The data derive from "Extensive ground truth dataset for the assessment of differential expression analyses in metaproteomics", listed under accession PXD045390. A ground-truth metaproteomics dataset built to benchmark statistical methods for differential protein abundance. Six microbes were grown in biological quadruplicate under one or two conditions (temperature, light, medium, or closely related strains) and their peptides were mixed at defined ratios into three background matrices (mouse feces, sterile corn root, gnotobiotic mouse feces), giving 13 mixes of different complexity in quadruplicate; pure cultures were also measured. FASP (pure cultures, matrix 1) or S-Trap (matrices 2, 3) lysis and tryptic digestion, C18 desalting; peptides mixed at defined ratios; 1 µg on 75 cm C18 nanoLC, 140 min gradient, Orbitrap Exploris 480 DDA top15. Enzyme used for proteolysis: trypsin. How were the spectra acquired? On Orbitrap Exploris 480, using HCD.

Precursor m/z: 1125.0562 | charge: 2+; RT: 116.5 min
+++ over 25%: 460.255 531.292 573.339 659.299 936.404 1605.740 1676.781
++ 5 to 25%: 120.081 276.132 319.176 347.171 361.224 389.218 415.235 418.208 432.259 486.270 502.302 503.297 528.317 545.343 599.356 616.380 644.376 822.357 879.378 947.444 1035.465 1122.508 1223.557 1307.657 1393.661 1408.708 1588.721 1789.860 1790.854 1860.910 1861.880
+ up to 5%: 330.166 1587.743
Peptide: AGFIALAPDGLTSVGGYPGNDEK 0.99
Mods: none
Precursor mass error: -1.5 ppm
Share of listed intensity explained: 75%
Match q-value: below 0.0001
Precursor neutral mass: 2248.098 Da
Stretches of unproven order: A1-F3, P8-D9, G10-L11, P18-K23
Assignments: 1605.740 y16, 659.299 y6, 460.255 b5, 1676.781 y17, 936.404 y9, 573.339 b6, 644.376 b7, 276.132 b3, 389.218 b4, 432.259 a5, 616.380 a7, 545.343 a6, 1223.557 y12, 120.081 imm F, 1122.508 y11, 1393.661 y14, 361.224 a4, 1790.854 y18+i, 1588.721 y16-NH3, 879.378 y8, 1789.860 y18, 1035.465 y10, 1860.910 y19, 822.357 y7, 1587.743 y16-H2O